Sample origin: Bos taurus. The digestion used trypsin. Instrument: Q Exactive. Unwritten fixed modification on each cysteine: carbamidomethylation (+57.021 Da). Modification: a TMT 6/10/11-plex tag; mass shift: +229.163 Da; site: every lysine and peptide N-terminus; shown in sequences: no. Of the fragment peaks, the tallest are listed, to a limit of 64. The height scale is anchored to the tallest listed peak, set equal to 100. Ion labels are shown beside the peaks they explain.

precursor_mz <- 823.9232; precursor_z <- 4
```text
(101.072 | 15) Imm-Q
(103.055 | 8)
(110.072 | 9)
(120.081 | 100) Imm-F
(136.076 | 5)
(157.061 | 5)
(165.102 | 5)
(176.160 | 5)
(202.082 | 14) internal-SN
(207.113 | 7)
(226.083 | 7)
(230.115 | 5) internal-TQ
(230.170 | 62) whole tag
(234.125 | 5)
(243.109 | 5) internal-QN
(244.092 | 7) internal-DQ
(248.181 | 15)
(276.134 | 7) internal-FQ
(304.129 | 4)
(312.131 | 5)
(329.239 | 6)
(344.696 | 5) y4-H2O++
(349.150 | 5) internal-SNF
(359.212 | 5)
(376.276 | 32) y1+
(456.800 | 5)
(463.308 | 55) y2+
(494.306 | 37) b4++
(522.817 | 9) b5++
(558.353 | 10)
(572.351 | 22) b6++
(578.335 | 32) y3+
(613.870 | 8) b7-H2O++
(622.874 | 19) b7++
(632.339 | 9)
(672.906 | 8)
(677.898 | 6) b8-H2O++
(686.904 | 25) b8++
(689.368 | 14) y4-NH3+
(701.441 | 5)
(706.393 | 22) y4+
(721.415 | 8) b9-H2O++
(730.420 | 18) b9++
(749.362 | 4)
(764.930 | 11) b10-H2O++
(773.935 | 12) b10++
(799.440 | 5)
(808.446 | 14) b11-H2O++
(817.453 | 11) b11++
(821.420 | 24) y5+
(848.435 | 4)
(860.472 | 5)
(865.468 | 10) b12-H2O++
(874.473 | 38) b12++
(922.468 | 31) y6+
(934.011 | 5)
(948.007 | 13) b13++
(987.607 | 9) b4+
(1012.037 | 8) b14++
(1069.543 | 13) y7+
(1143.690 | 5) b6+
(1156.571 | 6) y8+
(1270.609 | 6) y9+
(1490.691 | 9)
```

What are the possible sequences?
1) WKVDGVTQSSSNFQNSFTDQDSK (prob. 95%)

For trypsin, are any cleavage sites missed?
1 missed, following K2.

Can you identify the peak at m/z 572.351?
What appears at m/z 572.351 is b6++, namely the first 6 residues (WKVDGV), charge 2+.